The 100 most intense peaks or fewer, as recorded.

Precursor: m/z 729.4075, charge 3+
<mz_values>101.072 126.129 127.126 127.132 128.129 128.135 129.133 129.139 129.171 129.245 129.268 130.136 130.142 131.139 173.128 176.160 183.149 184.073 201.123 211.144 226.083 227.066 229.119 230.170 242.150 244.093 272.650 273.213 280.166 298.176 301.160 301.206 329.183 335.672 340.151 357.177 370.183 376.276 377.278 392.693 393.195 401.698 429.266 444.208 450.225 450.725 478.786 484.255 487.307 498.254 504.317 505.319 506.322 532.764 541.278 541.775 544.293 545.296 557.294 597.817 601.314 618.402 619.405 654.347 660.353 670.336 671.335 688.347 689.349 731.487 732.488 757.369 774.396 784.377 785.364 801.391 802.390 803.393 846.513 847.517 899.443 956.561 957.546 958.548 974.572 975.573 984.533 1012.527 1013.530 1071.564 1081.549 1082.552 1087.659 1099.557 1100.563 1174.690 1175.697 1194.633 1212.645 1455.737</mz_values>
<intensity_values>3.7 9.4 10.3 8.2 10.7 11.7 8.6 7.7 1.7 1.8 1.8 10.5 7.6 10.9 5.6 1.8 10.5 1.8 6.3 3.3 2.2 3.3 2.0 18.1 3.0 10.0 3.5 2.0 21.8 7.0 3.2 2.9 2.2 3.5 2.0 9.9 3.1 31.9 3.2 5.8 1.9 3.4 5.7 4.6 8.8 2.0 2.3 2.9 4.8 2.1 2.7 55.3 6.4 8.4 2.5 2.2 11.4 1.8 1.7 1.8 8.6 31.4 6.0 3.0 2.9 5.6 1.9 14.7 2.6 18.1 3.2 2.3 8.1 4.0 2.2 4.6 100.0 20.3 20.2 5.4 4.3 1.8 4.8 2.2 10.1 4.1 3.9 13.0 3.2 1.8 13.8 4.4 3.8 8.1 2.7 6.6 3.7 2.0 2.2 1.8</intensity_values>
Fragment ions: 101.072 Q immonium | 126.129 reporter | 127.126 reporter | 127.132 reporter | 128.129 reporter | 128.135 reporter | 129.133 reporter | 129.139 reporter | 130.136 reporter | 130.142 reporter | 131.139 reporter | 173.128 internal LS-CO | 183.149 internal PL-CO | 201.123 internal LS | 211.144 internal PL | 229.119 internal DL | 230.170 cleaved tag | 242.150 internal LQ | 244.093 internal QD | 273.213 a1 | 280.166 internal PLS-H2O | 298.176 internal PLS | 301.206 b1 | 329.183 internal SLQ | 357.177 internal LQD | 376.276 y1 | 377.278 y1+i | 429.266 b2 | 444.208 internal SLQD | 478.786 y6-H2O^2 | 487.307 y2-H2O | 505.319 y2 | 506.322 y2+i | 544.293 b3 | 545.296 b3+i | 601.314 b4 | 618.402 y3 | 619.405 y3+i | 654.347 internal PLSLQD | 660.353 a5 | 670.336 b5-H2O | 671.335 b5-H2O+i | 688.347 b5 | 689.349 b5+i | 731.487 y4 | 732.488 y4+i | 774.396 a6 | 784.377 b6-H2O | 785.364 b6-NH3 | 802.390 b6 | 803.393 b6+i | 846.513 y5 | 847.517 y5+i | 899.443 b7 | 956.561 y6-H2O | 957.546 y6-NH3 | 958.548 y6-NH3+i | 974.572 y6 | 975.573 y6+i | 984.533 a8 | 1012.527 b8 | 1013.530 b8+i | 1071.564 a9 | 1081.549 b9-H2O | 1082.552 b9-H2O+i | 1087.659 y7 | 1099.557 b9 | 1100.563 b9+i | 1174.690 y8 | 1175.697 y8+i | 1194.633 b10-H2O | 1212.645 b10 | 1455.737 b12
ID: (tmt)-AQDGSNPLSLQDLIEK(tmt)
Posterior probability: 99%
Other candidates: none found
PTMs: a TMT 6/10/11-plex tag on the N-terminus and a TMT 6/10/11-plex tag on K16
Formula: C89[13C]8H162N22[15N]2O32
Monoisotopic mass: 2185.1996 Da
Precursor mass error: +0.5 ppm
Matched intensity: 89%
Cleavages seen: 15 of 15
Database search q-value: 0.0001
From protein: Protein transport protein Sec31A (Sec31a, Q9Z2Q1)
Organism: Rattus norvegicus
Measured neutral mass: 2185.201 Da
Order taken from the database: none

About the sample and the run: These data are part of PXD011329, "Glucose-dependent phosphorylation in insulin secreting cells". Material from Rattus norvegicus was analysed. Sample details: strain: INS-1E; material: cell lysate; medium: Krebs-Ringer bicarbonate HEPES buffer; multiplexed conditions: high glucose 16.7 mM and low glucose 2.5 mM at 5, 30 and 60 min. Enzyme used for proteolysis: trypsin. Measured on LTQ Orbitrap Elite.